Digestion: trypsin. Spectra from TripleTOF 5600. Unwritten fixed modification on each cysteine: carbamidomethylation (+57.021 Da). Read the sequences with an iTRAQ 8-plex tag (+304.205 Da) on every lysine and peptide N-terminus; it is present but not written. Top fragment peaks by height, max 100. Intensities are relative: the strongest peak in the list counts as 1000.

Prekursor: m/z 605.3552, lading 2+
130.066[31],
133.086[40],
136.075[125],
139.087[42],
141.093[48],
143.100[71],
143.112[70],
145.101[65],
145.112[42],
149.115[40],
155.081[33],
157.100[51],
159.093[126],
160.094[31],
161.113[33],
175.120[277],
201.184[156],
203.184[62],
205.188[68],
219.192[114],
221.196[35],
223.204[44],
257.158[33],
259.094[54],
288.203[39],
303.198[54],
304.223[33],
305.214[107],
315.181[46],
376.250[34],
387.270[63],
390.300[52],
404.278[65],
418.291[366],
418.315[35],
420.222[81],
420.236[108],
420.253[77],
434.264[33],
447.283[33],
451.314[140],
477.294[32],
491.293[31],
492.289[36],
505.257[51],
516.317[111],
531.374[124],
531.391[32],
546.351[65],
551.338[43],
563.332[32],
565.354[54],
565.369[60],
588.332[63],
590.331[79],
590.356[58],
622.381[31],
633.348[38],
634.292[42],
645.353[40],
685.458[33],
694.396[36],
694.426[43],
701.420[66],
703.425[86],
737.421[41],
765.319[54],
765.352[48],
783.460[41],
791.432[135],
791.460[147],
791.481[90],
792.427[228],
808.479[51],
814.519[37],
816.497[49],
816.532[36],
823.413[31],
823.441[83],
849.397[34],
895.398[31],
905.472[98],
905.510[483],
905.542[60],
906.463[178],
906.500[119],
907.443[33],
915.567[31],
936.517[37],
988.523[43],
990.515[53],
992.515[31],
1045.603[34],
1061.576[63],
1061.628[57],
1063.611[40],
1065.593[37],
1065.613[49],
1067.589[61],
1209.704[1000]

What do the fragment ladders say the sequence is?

The precursor m/z of 605.3552 at charge 2+ translates to a neutral mass of 1208.696 Da.

y ladder from the C-terminus, baseline water + proton = 19.018:
y1 175.120: +156.102 = R
y3 387.270: +212.150 = maybe L/I + V; order not shown
y4 516.317: +129.047 = E
y5 645.353: +129.036 = E
y6 792.427: +147.074 = F
From the final y ion to the full peptide (MH+): 417.28 = L/I with the terminal +304.21

Series: b; read from: N-terminus; start: a proton (1.007):
b1 418.291: +417.284 = L/I with the terminal +304.21
b2 565.369: +147.078 = F
b3 694.396: +129.027 = E
b4 823.441: +129.045 = E
b5 936.517: +113.076 = L/I
Beyond the last b ion, up to the whole peptide (MH+, less water): 255.18 = maybe R + V; order not shown

Across the two ladders, b 936.517 to the complement of y 175.120: 99.07 = V

The peptide assignment is LFEELVR, for which the calculated mass is 1208.707 Da. Note that the steps do not separate L from I.

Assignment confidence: 99%
Assigned peaks: y_1 (175.120) | y_3 (387.270) | y_4 (516.317) | y_5 (645.353) | y_6 (792.427) | b_1 (418.291) | b_2 (565.369) | b_3 (694.396) | b_4 (823.441) | b_5 (936.517) | y_2-17 (257.158) | a_1 (390.300) | precursor (1209.704) | intact tag (305.214)